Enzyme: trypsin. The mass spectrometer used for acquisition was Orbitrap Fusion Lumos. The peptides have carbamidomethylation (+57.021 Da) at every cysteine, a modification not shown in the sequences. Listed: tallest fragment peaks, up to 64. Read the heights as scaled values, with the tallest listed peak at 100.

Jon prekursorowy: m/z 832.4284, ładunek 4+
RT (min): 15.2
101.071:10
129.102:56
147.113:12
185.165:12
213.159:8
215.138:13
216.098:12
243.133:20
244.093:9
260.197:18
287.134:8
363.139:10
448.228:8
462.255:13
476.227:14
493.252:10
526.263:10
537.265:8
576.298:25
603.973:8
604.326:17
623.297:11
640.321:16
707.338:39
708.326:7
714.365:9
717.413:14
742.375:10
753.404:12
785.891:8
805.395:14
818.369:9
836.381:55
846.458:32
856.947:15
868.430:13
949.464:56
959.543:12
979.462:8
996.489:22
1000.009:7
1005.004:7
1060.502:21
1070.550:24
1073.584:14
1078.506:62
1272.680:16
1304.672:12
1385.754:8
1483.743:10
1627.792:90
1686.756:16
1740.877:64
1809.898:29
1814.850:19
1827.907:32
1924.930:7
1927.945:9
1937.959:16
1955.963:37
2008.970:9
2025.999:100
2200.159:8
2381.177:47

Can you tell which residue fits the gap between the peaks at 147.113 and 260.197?
Taking the difference yields 113.084, in agreement with leucine or isoleucine (L/I), residue mass 113.084.

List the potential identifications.
QHNIFLDQMTIDEDKLIAQNLELNETIK [secure, 99%]

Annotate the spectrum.
101.071 = a1, 129.102 = y1-H2O, 147.113 = y1, 260.197 = y2, 363.139 = b3-NH3, 476.227 = b4-NH3, 493.252 = b4, 604.326 = y5, 623.297 = b5-NH3, 640.321 = b5, 717.413 = y6, 753.404 = b6, 846.458 = y7, 868.430 = b7, 959.543 = y8, 979.462 = b8-NH3, 996.489 = b8, 1073.584 = y9, 1272.680 = y11, 1385.754 = y12, 1483.743 = b25²⁺, 2200.159 = y19

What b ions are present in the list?
b4, b5, b6, b7, b8 and b25.

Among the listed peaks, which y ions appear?
y1, y2, y5, y6, y7, y8, y9, y11, y12 and y19.

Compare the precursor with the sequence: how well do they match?
From the calculated m/z, 832.4289, an error of -0.6 ppm follows.

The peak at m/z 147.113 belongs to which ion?
m/z 147.113 is y1: the last residue (K), charge 1+.